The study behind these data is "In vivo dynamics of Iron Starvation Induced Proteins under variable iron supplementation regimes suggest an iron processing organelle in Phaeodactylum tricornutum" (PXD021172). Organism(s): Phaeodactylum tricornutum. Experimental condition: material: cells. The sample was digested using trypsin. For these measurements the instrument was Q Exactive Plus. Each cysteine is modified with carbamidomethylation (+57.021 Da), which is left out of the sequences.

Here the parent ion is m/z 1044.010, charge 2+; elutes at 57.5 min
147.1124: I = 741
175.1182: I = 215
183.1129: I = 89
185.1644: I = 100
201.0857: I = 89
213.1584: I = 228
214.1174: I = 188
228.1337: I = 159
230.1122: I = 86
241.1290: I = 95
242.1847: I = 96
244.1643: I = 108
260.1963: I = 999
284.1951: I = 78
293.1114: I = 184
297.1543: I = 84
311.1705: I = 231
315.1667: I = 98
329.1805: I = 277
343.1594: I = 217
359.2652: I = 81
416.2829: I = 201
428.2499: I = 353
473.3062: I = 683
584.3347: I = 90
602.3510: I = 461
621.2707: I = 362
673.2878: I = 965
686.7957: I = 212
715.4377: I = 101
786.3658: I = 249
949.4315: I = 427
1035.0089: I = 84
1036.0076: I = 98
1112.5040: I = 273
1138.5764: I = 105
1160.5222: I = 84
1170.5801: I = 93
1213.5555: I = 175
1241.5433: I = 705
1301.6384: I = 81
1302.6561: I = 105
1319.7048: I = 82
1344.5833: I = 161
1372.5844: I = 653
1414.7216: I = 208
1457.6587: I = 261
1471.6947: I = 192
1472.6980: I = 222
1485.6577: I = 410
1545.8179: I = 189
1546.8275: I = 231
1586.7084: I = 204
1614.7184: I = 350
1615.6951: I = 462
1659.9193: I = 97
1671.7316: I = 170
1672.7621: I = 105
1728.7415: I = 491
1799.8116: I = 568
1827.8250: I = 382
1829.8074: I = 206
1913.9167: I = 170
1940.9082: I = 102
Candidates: {"TREGNDLYYEMIEGGVIK": 0.99}
Chemical formula: C91H143N23O31S
Cleavages seen: 12 of 17
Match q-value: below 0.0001
From protein: ATP synthase subunit beta (atpB, B7FS46)
Neutral mass: 2086.005 Da
What each peak is:
147.1124 → y1
260.1963 → y2
359.2652 → y3
416.2829 → y4
473.3062 → y5
602.3510 → y6
715.4377 → y7
1138.5764 → y10
1301.6384 → y11
1414.7216 → y12
673.2878 → b6
786.3658 → b7
949.4315 → b8
1112.5040 → b9
1241.5433 → b10
621.2707 → b10++
1372.5844 → b11
686.7957 → b11++
1485.6577 → b12
1614.7184 → b13
1671.7316 → b14
1728.7415 → b15
1827.8250 → b16
1940.9082 → b17
242.1847 → y2-H2O
584.3347 → y6-H2O
241.1290 → b2-NH3
1344.5833 → a11
1586.7084 → a13
1799.8116 → a16
1035.0089 → precursor-H2O++
185.1644 → int(VI-CO)
213.1584 → int(VI)
214.1174 → int(GGV)
293.1114 → int(YE)
343.1594 → int(NDL)